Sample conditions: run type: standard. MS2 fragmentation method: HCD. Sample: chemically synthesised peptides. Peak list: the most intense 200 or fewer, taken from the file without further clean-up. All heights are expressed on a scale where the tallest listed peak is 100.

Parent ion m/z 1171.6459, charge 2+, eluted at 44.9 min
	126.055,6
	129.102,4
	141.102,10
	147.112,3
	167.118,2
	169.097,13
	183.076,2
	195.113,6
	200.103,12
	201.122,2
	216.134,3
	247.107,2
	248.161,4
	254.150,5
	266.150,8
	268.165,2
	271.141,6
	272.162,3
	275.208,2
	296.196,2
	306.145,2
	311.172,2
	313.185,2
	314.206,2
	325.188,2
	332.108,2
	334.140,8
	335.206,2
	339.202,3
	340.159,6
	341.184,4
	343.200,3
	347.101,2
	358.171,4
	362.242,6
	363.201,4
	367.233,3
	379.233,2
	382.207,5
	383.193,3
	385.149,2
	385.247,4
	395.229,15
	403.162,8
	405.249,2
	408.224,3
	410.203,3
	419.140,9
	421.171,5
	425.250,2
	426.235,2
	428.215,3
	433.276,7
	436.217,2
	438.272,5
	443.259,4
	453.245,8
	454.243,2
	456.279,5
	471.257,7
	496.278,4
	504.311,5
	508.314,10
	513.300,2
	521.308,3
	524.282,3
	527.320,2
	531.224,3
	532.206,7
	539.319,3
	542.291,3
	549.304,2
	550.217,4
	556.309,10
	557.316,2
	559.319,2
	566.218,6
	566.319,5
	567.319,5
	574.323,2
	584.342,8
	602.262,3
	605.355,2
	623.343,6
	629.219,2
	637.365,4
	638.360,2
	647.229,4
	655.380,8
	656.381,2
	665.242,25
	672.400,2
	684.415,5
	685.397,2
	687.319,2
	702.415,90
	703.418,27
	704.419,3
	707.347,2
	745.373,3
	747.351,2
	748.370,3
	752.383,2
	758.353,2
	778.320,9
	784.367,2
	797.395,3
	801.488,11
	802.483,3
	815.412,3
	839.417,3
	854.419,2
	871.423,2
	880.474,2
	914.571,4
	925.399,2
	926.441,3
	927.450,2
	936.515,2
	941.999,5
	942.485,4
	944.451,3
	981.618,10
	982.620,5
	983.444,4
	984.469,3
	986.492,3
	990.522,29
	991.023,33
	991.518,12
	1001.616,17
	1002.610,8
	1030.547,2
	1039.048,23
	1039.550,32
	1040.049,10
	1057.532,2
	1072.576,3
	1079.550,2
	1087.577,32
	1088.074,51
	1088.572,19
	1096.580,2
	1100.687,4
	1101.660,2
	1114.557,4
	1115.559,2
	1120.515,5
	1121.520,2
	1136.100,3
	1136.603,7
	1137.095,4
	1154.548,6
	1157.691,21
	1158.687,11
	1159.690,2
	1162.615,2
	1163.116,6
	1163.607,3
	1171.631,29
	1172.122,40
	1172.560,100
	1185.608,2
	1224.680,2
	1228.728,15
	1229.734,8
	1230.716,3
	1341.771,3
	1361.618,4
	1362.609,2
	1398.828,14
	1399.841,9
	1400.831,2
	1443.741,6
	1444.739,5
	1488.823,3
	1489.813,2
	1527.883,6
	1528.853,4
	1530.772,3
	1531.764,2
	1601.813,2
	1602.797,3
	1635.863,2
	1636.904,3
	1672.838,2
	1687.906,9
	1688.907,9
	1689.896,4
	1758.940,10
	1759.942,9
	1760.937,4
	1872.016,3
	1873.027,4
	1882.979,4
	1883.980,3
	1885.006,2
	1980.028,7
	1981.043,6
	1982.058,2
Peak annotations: 147.112 (y1 +K), 275.208 (y2 +K), 362.242 (y3 +S), 433.276 (y4 +A), 504.311 (y5 +A), 605.355 (y6 +T), 702.415 (y7 +P), 801.488 (y8 +V), 914.571 (y9 +L), 1001.616 (y10 +S), 1100.687 (y11 +V), 1157.691 (y12 +G), 1228.728 (y13 +A), 1398.828 (y15 +GL), 1527.883 (y16 +E), 1687.906 (y17 +C(cam)), 1758.940 (y18 +A), 1872.016 (y19 +L), 936.515 (y19(2+)), 200.103 (b2 +AQ), 271.141 (b3 +A), 358.171 (b4 +S), 471.257 (b5 +L), 584.342 (b6 +L), 655.380 (b7 +A), 815.412 (b8 +C(cam)), 944.451 (b9 +E), 1114.557 (b11 +GL), 1185.608 (b12 +A), 129.102 (y1-H2O), 684.415 (y7-H2O), 685.397 (y7-NH3), 183.076 (b2-NH3), 340.159 (b4-H2O), 453.245 (b5-H2O), 566.319 (b6-H2O), 637.365 (b7-H2O), 638.360 (b7-NH3), 797.395 (b8-H2O), 926.441 (b9-H2O), 443.259 (a5), 1162.615 (p-H2O(2+)), 1163.116 (p-NH3(2+)), 254.150 (internal-ASL-H2O), 272.162 (internal-ASL), 296.196 (internal-SLL-H2O), 314.206 (internal-SLL), 341.184 (internal-PTAA), 347.101 (internal-C(cam)EG), 385.247 (internal-ASLL), 428.215 (internal-PTAAS), 556.309 (internal-PTAASK), 557.316 (internal-PTAASK iso1), 656.381 (b7 iso1), 703.418 (y7 iso1), 704.419 (y7 iso2), 927.450 (b9-H2O iso1), 1115.559 (b11 iso1), 1158.687 (y12 iso1), 1159.690 (y12 iso2), 1163.607 (p-NH3(2+) iso1), 1229.734 (y13 iso1), 1399.841 (y15 iso1), 1688.907 (y17 iso1), 1759.942 (y18 iso1), 1760.937 (y18 iso2), 1873.027 (y19 iso1)
Peptide: AQASLLAC(cam)EGLAGVSLVPTAASKK
Assignment confidence: 0.99
PTMs: carbamidomethylation on C8 | Elemental formula: C101H176N28O33S | Calculated mass: 2341.2675 Da | Precursor error: +4.1 ppm | Matched intensity: 35% | Bonds covered: 21 of 23 | Stretches of unproven order: A1-Q2, G10-L11